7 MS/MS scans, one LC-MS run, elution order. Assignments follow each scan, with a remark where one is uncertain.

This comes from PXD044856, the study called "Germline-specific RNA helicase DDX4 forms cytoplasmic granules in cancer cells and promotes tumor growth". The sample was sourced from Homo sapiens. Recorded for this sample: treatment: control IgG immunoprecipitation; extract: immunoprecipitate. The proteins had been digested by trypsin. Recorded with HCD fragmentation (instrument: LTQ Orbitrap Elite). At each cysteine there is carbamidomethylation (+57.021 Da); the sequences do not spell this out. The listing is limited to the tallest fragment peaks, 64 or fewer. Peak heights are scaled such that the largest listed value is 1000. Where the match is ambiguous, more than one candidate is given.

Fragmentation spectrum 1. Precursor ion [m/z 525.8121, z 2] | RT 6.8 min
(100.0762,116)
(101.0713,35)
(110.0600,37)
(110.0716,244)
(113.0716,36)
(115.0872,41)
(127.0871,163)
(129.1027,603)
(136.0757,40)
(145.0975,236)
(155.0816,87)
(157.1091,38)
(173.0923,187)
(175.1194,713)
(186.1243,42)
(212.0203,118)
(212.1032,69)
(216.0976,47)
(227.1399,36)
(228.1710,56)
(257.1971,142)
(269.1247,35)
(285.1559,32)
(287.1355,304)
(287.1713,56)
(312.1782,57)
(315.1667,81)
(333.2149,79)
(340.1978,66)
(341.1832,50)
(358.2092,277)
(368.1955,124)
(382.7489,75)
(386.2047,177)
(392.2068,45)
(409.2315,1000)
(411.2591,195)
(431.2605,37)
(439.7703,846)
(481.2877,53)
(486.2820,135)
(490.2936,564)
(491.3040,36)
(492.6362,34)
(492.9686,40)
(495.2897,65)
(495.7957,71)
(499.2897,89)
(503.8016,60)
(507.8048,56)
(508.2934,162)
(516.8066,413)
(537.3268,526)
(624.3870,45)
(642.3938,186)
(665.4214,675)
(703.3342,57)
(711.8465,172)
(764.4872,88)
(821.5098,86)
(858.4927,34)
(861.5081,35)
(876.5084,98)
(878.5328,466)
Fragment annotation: 110.0716 -> immonium H, 145.0975 -> a2, 155.0816 -> b2-H2O, 157.1091 -> y1-H2O, 173.0923 -> b2, 175.1194 -> y1, 212.1032 -> b3-H2O, 216.0976 -> int(TGG), 228.1710 -> int(VK), 257.1971 -> int(KK), 269.1247 -> b4-H2O, 287.1355 -> b4, 312.1782 -> y2, 315.1667 -> int(TGGV), 333.2149 -> y5++, 358.2092 -> a5, 368.1955 -> b5-H2O, 382.7489 -> y6++, 386.2047 -> b5, 392.2068 -> y3-NH3, 409.2315 -> y3, 411.2591 -> y7++, 431.2605 -> y8-NH3++, 439.7703 -> y8++, 481.2877 -> y9-H2O++, 490.2936 -> y9++, 516.8066 -> precursor-H2O++, 537.3268 -> y4, 624.3870 -> b7-H2O, 642.3938 -> b7, 665.4214 -> y5, 764.4872 -> y6, 821.5098 -> y7, 858.4927 -> b9-H2O, 861.5081 -> y8-NH3, 876.5084 -> b9, 878.5328 -> y8
Candidates: {"ATGGVKKPHR": "high, 99%"}

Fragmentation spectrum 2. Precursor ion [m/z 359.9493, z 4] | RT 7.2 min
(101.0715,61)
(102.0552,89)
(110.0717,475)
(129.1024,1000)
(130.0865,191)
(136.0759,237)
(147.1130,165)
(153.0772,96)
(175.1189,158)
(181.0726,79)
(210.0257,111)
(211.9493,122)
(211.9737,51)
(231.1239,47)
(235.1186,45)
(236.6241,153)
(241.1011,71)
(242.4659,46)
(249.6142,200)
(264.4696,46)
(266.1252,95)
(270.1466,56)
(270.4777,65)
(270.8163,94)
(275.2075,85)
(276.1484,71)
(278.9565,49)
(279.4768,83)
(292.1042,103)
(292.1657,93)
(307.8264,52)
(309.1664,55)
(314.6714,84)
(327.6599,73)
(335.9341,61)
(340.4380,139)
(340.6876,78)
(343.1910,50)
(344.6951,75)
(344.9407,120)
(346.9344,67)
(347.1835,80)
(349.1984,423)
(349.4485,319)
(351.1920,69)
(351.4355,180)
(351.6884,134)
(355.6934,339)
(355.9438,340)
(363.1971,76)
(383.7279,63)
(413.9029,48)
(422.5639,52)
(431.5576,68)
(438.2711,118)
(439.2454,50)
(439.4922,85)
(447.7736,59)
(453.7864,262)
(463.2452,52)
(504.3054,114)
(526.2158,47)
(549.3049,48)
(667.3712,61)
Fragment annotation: 101.0715 -> immonium Q, 110.0717 -> immonium H, 129.1024 -> y1-H2O, 130.0865 -> y1-NH3, 136.0759 -> immonium Y, 147.1130 -> y1, 153.0772 -> a1, 181.0726 -> b1, 275.2075 -> y2, 292.1042 -> b2-NH3, 327.6599 -> b5-NH3++, 355.6934 -> precursor-NH3++++, 355.9438 -> precursor-NH3++++ iso1, 383.7279 -> y6++, 438.2711 -> y3, 447.7736 -> y7++, 526.2158 -> b4-NH3, 549.3049 -> y4-NH3, 667.3712 -> y5
Candidates: {"[+43.0058]-HQPHKVTQYKK": "fairly high, 85%"}

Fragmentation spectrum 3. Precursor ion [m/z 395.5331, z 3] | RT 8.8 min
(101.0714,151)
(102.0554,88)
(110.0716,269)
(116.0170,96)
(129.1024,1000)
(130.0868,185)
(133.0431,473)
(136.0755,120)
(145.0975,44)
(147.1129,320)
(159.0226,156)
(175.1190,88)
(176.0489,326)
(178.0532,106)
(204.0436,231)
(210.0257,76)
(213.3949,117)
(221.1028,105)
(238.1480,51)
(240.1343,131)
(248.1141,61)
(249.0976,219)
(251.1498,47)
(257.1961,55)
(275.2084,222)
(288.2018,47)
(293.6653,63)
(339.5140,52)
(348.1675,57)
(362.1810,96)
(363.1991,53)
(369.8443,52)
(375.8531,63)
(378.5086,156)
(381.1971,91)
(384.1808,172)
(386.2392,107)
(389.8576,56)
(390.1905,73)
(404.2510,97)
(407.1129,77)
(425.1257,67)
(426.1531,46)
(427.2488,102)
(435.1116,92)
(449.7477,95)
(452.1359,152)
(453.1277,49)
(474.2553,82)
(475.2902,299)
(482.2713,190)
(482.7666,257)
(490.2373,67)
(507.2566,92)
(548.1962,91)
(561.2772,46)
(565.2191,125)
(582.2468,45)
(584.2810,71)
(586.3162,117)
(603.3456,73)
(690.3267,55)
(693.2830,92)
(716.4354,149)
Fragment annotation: 101.0714 -> immonium Q, 102.0554 -> immonium E, 110.0716 -> immonium H, 129.1024 -> y1-H2O, 130.0868 -> y1-NH3, 133.0431 -> immonium C(cam), 147.1129 -> y1, 176.0489 -> a1, 204.0436 -> b1, 238.1480 -> y4++, 251.1498 -> int(HL), 257.1961 -> y2-H2O, 275.2084 -> y2, 293.6653 -> y5-NH3++, 386.2392 -> y3-H2O, 389.8576 -> precursor-NH3+++, 390.1905 -> precursor-NH3+++ iso1, 404.2510 -> y3, 427.2488 -> y7++, 452.1359 -> b3-NH3, 475.2902 -> y4, 482.2713 -> y8-H2O++, 482.7666 -> y8-NH3++, 565.2191 -> b4-NH3, 582.2468 -> b4, 586.3162 -> y5-NH3, 603.3456 -> y5, 693.2830 -> b5-NH3, 716.4354 -> y6
Candidates: {"[+43.0058]-CQHLQAEKK": "fairly high, 90%"}

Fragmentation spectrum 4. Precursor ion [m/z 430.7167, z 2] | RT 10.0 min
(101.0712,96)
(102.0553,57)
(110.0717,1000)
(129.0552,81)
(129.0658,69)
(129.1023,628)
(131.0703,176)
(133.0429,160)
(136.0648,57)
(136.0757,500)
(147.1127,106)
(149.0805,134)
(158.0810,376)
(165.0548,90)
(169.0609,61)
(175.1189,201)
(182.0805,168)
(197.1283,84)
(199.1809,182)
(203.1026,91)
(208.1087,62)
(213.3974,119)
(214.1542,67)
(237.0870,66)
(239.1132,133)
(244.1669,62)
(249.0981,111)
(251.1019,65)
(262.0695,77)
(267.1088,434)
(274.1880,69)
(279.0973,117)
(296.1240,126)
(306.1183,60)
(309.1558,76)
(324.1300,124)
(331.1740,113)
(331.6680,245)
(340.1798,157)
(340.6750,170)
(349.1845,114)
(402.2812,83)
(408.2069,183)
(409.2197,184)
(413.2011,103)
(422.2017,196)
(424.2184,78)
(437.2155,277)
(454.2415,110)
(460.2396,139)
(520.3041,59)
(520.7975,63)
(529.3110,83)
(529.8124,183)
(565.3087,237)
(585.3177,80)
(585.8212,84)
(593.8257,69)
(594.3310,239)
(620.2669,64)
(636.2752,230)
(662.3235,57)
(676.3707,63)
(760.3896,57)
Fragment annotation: 102.0553 -> immonium E, 110.0717 -> immonium H, 136.0757 -> immonium Y, 182.0805 -> y1, 239.1132 -> a2, 249.0981 -> b2-H2O, 267.1088 -> b2, 279.0973 -> y2-NH3, 296.1240 -> y2, 306.1183 -> b3-H2O, 324.1300 -> b3, 331.1740 -> b6-H2O++, 331.6680 -> b6-NH3++, 340.1798 -> b6++, 409.2197 -> a4, 422.2017 -> precursor-NH3++, 424.2184 -> y3, 437.2155 -> b4, 565.3087 -> b5, 662.3235 -> b6-NH3
Candidates: {"HEGLKNY": "fairly high, 95%"}

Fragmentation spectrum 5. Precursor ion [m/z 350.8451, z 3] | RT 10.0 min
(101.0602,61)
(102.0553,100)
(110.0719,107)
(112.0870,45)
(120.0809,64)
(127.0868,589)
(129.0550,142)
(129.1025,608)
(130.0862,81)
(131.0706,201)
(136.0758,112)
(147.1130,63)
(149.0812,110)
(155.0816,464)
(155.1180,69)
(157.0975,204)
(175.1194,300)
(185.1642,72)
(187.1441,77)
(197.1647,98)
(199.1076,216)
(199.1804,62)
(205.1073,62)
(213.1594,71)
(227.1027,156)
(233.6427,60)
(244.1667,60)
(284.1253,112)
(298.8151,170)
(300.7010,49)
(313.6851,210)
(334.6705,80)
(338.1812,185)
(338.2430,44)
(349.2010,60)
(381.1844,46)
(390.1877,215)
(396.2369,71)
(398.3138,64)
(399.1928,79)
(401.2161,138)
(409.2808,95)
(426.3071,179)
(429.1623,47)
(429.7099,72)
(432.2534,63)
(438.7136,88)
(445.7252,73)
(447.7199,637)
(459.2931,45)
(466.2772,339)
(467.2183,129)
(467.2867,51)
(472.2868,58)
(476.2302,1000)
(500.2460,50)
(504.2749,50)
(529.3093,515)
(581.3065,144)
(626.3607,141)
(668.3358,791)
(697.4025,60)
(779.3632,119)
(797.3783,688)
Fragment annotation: none made
Candidates: not identified

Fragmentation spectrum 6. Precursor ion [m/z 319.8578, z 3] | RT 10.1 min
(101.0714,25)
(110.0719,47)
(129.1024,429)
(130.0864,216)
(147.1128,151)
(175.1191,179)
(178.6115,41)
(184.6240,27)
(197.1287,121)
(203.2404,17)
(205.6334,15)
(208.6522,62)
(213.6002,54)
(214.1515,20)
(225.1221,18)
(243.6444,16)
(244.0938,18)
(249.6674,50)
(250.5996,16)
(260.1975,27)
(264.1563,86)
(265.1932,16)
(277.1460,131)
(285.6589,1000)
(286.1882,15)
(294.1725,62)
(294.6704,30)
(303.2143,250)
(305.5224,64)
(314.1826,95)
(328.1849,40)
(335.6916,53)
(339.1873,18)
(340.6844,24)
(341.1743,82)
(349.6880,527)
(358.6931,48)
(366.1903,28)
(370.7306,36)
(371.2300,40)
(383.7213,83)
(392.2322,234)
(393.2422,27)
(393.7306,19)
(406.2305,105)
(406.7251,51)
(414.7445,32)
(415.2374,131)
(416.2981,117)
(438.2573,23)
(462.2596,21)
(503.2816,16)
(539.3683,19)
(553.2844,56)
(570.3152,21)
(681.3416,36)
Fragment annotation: 101.0714 -> immonium Q, 129.1024 -> y1-H2O, 130.0864 -> y1-NH3, 147.1128 -> y1, 178.6115 -> b2++, 244.0938 -> int(DQ), 260.1975 -> y2, 277.1460 -> b4-NH3++, 285.6589 -> b4++, 314.1826 -> precursor-NH3+++, 339.1873 -> b2-NH3, 340.6844 -> b5-H2O++, 341.1743 -> b5-NH3++, 349.6880 -> b5++, 371.2300 -> y3-NH3, 406.2305 -> b6++, 438.2573 -> b3-NH3, 503.2816 -> y4, 553.2844 -> b4-NH3, 570.3152 -> b4, 681.3416 -> b5-NH3
Candidates: {"[+43.0058]-RRVDQLK": "fairly high, 85%"}

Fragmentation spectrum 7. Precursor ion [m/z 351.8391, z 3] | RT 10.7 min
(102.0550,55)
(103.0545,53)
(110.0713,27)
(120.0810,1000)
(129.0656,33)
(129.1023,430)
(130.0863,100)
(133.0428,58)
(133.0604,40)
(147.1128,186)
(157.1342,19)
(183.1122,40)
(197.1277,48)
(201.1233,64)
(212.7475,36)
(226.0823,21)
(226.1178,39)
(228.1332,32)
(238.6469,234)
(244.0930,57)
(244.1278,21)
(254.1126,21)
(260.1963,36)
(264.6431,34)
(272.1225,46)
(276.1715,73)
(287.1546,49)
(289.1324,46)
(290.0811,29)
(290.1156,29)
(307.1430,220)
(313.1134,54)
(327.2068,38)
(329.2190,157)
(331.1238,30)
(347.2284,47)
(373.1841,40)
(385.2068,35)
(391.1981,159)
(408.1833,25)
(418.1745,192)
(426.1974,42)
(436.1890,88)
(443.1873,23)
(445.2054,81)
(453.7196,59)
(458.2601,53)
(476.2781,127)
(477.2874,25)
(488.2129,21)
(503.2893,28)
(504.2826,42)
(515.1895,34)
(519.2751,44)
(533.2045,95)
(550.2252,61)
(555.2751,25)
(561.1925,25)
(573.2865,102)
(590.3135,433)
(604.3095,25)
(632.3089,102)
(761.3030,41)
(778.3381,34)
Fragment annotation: 102.0550 -> immonium E, 120.0810 -> immonium F, 129.1023 -> y1-H2O, 130.0863 -> y1-NH3, 133.0428 -> immonium C(cam), 147.1128 -> y1, 226.0823 -> int(NE-H2O), 228.1332 -> int(IN), 244.0930 -> int(NE), 244.1278 -> b4-NH3++, 276.1715 -> b2, 289.1324 -> y2-H2O, 290.0811 -> int(EC), 290.1156 -> y2-NH3, 307.1430 -> y2, 373.1841 -> b3-H2O, 391.1981 -> b3, 418.1745 -> y3-H2O, 436.1890 -> y3, 453.7196 -> y7++, 504.2826 -> b4, 533.2045 -> y4-NH3, 550.2252 -> y4, 761.3030 -> y6-NH3, 778.3381 -> y6
Candidates: {"FKDINECK": "high, 99%"}